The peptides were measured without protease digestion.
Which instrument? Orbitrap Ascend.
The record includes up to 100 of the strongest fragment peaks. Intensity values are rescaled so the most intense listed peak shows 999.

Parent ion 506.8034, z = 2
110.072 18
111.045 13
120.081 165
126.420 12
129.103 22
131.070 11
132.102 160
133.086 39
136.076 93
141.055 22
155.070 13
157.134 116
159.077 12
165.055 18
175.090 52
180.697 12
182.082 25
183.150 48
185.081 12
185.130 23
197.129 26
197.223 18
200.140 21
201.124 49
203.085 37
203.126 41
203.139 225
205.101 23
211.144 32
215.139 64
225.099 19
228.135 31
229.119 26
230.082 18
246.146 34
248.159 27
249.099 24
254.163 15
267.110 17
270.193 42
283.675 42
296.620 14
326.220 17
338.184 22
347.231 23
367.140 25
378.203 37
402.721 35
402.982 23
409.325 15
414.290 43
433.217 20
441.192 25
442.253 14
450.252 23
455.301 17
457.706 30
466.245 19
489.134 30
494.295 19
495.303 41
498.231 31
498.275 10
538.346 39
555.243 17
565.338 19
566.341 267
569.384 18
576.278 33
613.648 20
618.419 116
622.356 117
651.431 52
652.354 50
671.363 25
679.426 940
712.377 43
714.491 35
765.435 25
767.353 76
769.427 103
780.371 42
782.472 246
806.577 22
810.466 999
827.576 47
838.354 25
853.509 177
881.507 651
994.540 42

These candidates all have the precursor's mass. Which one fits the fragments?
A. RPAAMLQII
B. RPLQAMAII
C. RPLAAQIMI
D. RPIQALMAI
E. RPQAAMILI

D = RPIQALMAI. b and y ion matches: 3 for A, 7 for B, 3 for C, 10 for D and 3 for E.

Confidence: 99%
Fragment matches:
132.102	y1
175.090	int(MA-CO)
183.150	int(PI-CO)
185.130	y2-H2O
203.085	int(MA)
203.139	y2
211.144	int(PI)
248.159	b4++
254.163	b2
283.675	b5++
495.303	b4
538.346	a5
566.341	b5
651.431	a6
679.426	b6
782.472	a7
810.466	b7
853.509	a8
881.507	b8